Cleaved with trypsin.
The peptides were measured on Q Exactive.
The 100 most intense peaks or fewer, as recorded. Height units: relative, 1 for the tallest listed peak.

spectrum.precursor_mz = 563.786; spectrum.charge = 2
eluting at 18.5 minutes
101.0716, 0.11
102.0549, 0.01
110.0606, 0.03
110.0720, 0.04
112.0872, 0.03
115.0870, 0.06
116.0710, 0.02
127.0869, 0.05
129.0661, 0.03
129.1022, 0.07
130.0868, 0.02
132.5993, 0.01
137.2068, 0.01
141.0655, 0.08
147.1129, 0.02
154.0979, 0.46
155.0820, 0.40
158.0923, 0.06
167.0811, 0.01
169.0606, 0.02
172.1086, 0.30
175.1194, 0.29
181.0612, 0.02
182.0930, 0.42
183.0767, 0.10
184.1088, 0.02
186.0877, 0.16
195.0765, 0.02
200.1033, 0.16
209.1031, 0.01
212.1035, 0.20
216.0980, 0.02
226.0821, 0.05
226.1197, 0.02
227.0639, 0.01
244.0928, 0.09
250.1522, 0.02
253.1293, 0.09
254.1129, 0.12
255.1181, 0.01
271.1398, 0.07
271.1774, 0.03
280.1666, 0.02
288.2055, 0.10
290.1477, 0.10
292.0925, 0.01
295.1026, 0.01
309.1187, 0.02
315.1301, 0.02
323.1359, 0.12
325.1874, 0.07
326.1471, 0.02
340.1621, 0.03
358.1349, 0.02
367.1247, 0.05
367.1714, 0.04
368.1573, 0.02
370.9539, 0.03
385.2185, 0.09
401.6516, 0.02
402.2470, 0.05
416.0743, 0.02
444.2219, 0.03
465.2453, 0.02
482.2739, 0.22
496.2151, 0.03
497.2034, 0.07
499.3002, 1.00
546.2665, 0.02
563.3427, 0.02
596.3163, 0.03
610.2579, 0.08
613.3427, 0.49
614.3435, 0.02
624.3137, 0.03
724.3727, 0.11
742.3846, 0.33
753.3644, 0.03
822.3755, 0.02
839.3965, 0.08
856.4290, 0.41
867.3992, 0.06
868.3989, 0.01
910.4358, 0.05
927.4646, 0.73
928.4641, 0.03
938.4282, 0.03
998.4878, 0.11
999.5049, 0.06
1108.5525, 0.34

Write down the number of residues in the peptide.
Number of residues: 10.

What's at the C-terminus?
R = arginine.

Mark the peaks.
175.1194 -> y1, 288.2055 -> y2, 402.2470 -> y3, 499.3002 -> y4, 613.3427 -> y5, 742.3846 -> y6, 856.4290 -> y7, 927.4646 -> y8, 200.1033 -> b2, 271.1398 -> b3, 158.0923 -> y1-NH3, 271.1774 -> y2-NH3, 385.2185 -> y3-NH3, 482.2739 -> y4-NH3, 596.3163 -> y5-NH3, 724.3727 -> y6-H2O, 839.3965 -> y7-NH3, 910.4358 -> y8-NH3, 182.0930 -> b2-H2O, 183.0767 -> b2-NH3, 253.1293 -> b3-H2O, 254.1129 -> b3-NH3, 367.1714 -> b4-H2O, 368.1573 -> b4-NH3, 496.2151 -> b5-H2O, 497.2034 -> b5-NH3, 610.2579 -> b6-H2O, 101.0716 -> a1, 172.1086 -> a2, 184.1088 -> internal NP-CO, 186.0877 -> internal AN, 212.1035 -> internal NP, 216.0980 -> internal NE-CO, 226.0821 -> internal NE-H2O, 244.0928 -> internal NE, 315.1301 -> internal ANE, 325.1874 -> internal PNI, 326.1471 -> internal NPN, 358.1349 -> internal NEN, 102.0549 -> imm. E, 112.0872 -> imm. R-NH3, 255.1181 -> b3-NH3 isotope, 614.3435 -> y5 isotope, 928.4641 -> y8 isotope

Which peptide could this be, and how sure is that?
QAANENPNIR [0.99]

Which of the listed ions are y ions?
y1, y2, y3, y4, y5, y6, y7 and y8.

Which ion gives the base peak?
Peak at m/z 499.3002, assigned y4: the last 4 residues (PNIR), charge 1+.

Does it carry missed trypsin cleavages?
No site was missed.

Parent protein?
Cyclohex-1-ene-1-carbonyl-CoA dehydrogenase (HMPREF9195_00088, A0AA87THK4, Treponema medium), residues 312 to 321.